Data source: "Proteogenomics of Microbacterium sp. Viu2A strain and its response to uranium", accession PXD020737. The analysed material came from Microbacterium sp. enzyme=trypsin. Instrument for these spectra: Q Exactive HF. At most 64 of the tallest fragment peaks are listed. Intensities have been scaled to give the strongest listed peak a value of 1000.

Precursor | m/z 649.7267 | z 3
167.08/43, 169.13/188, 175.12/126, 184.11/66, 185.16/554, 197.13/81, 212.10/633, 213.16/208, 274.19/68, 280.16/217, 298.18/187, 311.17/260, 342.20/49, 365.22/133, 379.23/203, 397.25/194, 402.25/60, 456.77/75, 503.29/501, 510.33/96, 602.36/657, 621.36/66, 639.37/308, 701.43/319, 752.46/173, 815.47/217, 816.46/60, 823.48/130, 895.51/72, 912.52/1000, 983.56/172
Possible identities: {"LVPVTVIELAPNVVTQVR": "99%"}
Modified residues: none
Chemical formula: C89H155N23O25
Monoisotopic mass: 1946.1564 Da
Intensity explained: 89%
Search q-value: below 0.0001
Protein: Large ribosomal subunit protein uL3 (rplC, A0AAJ5V914)
Location: 29-46
Measured neutral mass: 1946.158 Da
Fragment assignments:
167.08/43 unknown, 169.13/188 int VP-CO, 175.12/126 y(1)+, 184.11/66 int PN-CO, 185.16/554 a(2)+, 197.13/81 int VP, 212.10/633 int PN, 213.16/208 b(2)+, 274.19/68 y(2)+, 280.16/217 int PVT-H2O, 298.18/187 int PVT, 311.17/260 int PNV, 342.20/49 int VIE, 365.22/133 unknown, 379.23/203 unknown, 397.25/194 int VPVT, 402.25/60 y(3)+, 456.77/75 y(8)++, 503.29/501 y(4)+, 510.33/96 b(5)+, 602.36/657 y(5)+, 621.36/66 unknown, 639.37/308 int PVTVIE, 701.43/319 y(6)+, 752.46/173 unknown, 815.47/217 y(7)+, 816.46/60 unknown, 823.48/130 unknown, 895.51/72 y(8)-NH3+, 912.52/1000 y(8)+, 983.56/172 y(9)+